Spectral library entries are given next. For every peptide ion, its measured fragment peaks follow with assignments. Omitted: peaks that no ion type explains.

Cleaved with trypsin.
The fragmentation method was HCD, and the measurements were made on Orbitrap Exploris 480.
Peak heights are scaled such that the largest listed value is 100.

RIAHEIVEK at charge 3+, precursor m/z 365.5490
110.071 (100) imm H
129.102 (78) y1-H2O+
147.113 (45) y1+
130.086 (38) y1-NH3+
304.170 (34) b5++
341.229 (23) b3+
478.289 (21) b4+
607.331 (21) b5+
239.648 (18) b4++
360.711 (17) b6++
258.145 (12) y2-H2O+
276.156 (10) y2+
375.224 (7) y3+
112.087 (7) imm R-NH3
313.235 (7) a3+
720.412 (6) b6+
Estimated probability: 0.99

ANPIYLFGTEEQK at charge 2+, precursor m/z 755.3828
1114.542 (100) y9+
183.149 (100) PI-CO internal
838.394 (78) y7+
691.325 (54) y6+
951.478 (53) y8+
186.087 (51) b2+
211.144 (50) PI internal
374.208 (40) PIY internal
136.076 (37) imm Y
283.141 (31) b3+
129.102 (26) y1-H2O+
120.081 (20) imm F
169.061 (15) b2-NH3+
1227.627 (14) y10+
1324.679 (14) y11+
368.230 (13) a4+
147.113 (12) y1+
487.292 (12) PIYL internal
379.198 (12) b4-NH3+
396.224 (12) b4+
258.145 (11) y2-NH3+
275.172 (11) y2+
634.303 (11) y5+
533.257 (11) y4+
386.204 (11) y3-H2O+
542.261 (10) b5-NH3+
404.214 (9) y3+
255.145 (9) a3+
249.160 (9) IY-CO internal
130.086 (8) y1-NH3+
277.155 (8) IY internal
1096.527 (7) y9-H2O+
662.843 (7) y11++
820.387 (7) y7-H2O+
257.161 (6) y2-H2O+
559.287 (6) b5+
158.092 (5) a2+
233.165 (5) LF-CO internal
821.375 (5) y7-NH3+
261.160 (5) LF internal
673.311 (5) y6-H2O+
Estimated probability: 0.99

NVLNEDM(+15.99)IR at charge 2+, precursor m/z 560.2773
186.124 (100) a2+
842.436 (56) y7-CH4SO+
729.352 (31) y6-CH4SO+
214.119 (30) b2+
793.350 (30) y6+
175.119 (20) y1+
679.307 (10) y5+
550.266 (7) y4+
327.203 (7) b3+
615.309 (6) y5-CH4SO+
371.240 (6) y3-CH4SO+
486.270 (5) y4-CH4SO+
435.238 (5) y3+
776.324 (4) y6-NH3+
Estimated probability: 0.99

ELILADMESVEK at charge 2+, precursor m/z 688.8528
243.134 (100) b2+
215.139 (100) a2+
908.402 (84) y8+
1021.487 (70) y9+
837.366 (41) y7+
129.102 (40) y1-H2O+
199.181 (31) LI-CO internal
147.113 (25) y1+
462.256 (25) y4+
722.339 (23) y6+
356.218 (21) b3+
1134.572 (19) y10+
227.176 (17) LI internal
225.124 (17) b2-H2O+
157.134 (17) LA-CO internal
338.208 (16) b3-H2O+
201.124 (15) VE-CO internal
185.129 (15) LA internal
130.086 (14) y1-NH3+
276.155 (13) y2+
591.298 (13) y5+
258.145 (12) y2-H2O+
229.119 (12) VE internal
300.155 (11) LAD internal
375.225 (10) y3+
261.091 (6) ME internal
187.108 (5) SV internal
Estimated probability: 0.99